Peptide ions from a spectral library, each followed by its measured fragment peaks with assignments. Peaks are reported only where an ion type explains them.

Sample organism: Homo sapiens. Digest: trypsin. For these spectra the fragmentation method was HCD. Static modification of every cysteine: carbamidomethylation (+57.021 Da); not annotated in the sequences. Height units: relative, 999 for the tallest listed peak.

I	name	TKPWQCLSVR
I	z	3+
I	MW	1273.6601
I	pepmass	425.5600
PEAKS
  101.071 [149] = immonium Q
  112.087 [98] = immonium R-NH3
  133.043 [121] = immonium C(cam)
  157.109 [43] = y(1)-H2O
  158.092 [200] = y(1)-NH3
  159.092 [271] = immonium W
  175.119 [999] = y(1)
  212.139 [70] = b(2)-H2O
  230.150 [109] = b(2)
  274.187 [114] = y(2)
  344.194 [57] = y(3)-NH3
  361.219 [560] = y(3)
  412.195 [151] = internal PWQ
  474.304 [312] = y(4)
  617.308 [49] = y(5)-NH3
  634.334 [448] = y(5)
  745.366 [171] = y(6)-NH3
  762.393 [279] = y(6)
  948.470 [140] = y(7)
Posterior probability: 0.99

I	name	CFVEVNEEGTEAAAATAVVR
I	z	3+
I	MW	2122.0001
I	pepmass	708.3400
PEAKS
  201.123 [177] = internal VE-CO
  229.118 [45] = internal VE
  231.097 [55] = internal TE
  244.094 [44] = internal NE
  274.188 [47] = y(2)
  280.111 [337] = a(2)
  302.135 [36] = internal TEA
  308.106 [283] = b(2)
  373.255 [158] = y(3)
  379.180 [34] = a(3)
  407.175 [279] = b(3)
  444.293 [212] = y(4)
  536.215 [263] = b(4)
  545.340 [407] = y(5)
  607.289 [57] = a(5)
  616.378 [800] = y(6)
  635.284 [248] = b(5)
  669.410 [36] = y(7)-H2O
  687.423 [999] = y(7)
  749.331 [146] = b(6)
  758.452 [921] = y(8)
  829.489 [722] = y(9)
  861.334 [51] = b(7)-NH3
  878.371 [168] = b(7)
  958.536 [260] = y(10)
  1007.419 [136] = b(8)
  1064.431 [110] = b(9)
  1116.594 [144] = y(12)
  1147.477 [120] = b(10)-H2O
  1227.619 [49] = y(13)-H2O
  1294.532 [53] = b(11)
Posterior probability: 0.99

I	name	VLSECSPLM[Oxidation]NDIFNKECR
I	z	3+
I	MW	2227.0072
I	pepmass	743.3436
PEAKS
  175.118 [251] = y(1)
  185.165 [999] = a(2)
  213.159 [378] = b(2)
  282.181 [71] = b(3)-H2O
  298.175 [41] = internal SPL
  300.191 [81] = b(3)
  335.150 [302] = y(2)
  358.177 [71] = internal PLM[Oxidation]
  377.111 [74] = internal SEC
  464.193 [204] = y(3)
  587.252 [93] = internal PLM[Oxidation]ND
  706.331 [181] = y(5)
  728.346 [49] = y(11) 2+
  776.868 [192] = y(12) 2+
  788.381 [55] = y(13)-CH4SO 2+
  788.884 [87] = y(13)-CH4SO 2+ 13C
  820.382 [83] = y(13) 2+
  853.396 [418] = y(6)
  966.480 [210] = y(7)
  1008.445 [46] = y(16) 2+
  1081.506 [166] = y(8)
  1178.539 [50] = y(9)-NH3
  1195.551 [255] = y(9)
  1278.585 [172] = y(10)-CH4SO
  1342.599 [49] = y(10)
  1488.722 [78] = y(12)-CH4SO
  1552.728 [70] = y(12)
Posterior probability: 0.99